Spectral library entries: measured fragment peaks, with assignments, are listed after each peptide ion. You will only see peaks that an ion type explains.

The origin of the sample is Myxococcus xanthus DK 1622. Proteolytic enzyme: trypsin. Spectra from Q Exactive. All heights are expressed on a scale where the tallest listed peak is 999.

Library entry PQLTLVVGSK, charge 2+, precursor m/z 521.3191
74.061 51 immonium T
84.045 102 immonium Q-NH3
84.081 170 immonium K-NH3
86.097 726 immonium L/I
101.071 165 immonium Q
129.102 260 y1-H2O
130.087 88 y1-NH3
147.113 170 y1
185.165 140 internal LV-CO
197.129 68 internal LT-H2O
198.124 299 a2
213.160 60 internal LV
214.155 48 internal QL-CO
215.139 71 internal LT
226.119 999 b2
234.144 114 y2
242.150 44 internal QL
291.166 331 y3
310.212 53 internal LTL-H2O
314.207 67 internal TLV
328.222 45 internal LTL
339.203 150 b3
390.235 316 y4
422.243 47 b4-H2O
427.292 65 internal LTLV
440.252 55 b4
463.787 93 y9-H2O++
489.303 153 y5
512.807 102 parent-NH3++
602.388 91 y6
703.434 265 y7
798.515 45 y8-H2O
816.518 436 y8
927.548 132 y9-NH3
944.576 152 y9
Reliability: confident

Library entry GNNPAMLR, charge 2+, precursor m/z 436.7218
70.066 566 immonium P
86.097 999 immonium L/I
87.056 206 immonium N
112.087 43 immonium R-NH3
155.045 111 b2-NH3
158.092 67 y1-NH3
172.072 343 b2
175.119 332 y1
269.088 65 b3-NH3
288.203 81 y2
294.170 170 y5++
419.246 114 y3
490.281 113 y4
587.333 373 y5
701.380 90 y6
Reliability: probable

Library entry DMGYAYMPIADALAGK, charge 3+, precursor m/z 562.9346
129.103 593 y1-H2O
130.086 71 y1-NH3
136.076 999 immonium Y
147.113 208 y1
157.134 120 internal IA-CO
183.149 699 internal PI-CO
185.129 87 internal IA
193.098 111 internal GY-CO
204.134 336 y2
207.113 117 internal YA-CO
211.144 327 internal PI
219.080 704 a2
221.092 309 internal GY
235.107 272 internal YA
247.075 211 b2
258.108 98 internal ADA
275.171 295 y3
282.180 98 internal PIA
292.129 271 internal GYA
300.154 76 internal IAD
304.096 290 b3
352.133 125 internal MGY
371.194 123 internal IADA
388.256 218 y4
397.209 251 internal PIAD
428.250 297 y9++
439.165 93 a4
459.293 254 y5
467.155 64 b4
468.243 222 internal PIADA
538.195 276 b5
574.320 216 y6
581.330 86 internal PIADAL
645.356 932 y7
701.260 131 b6
758.441 267 y8
855.491 813 y9
Reliability: confident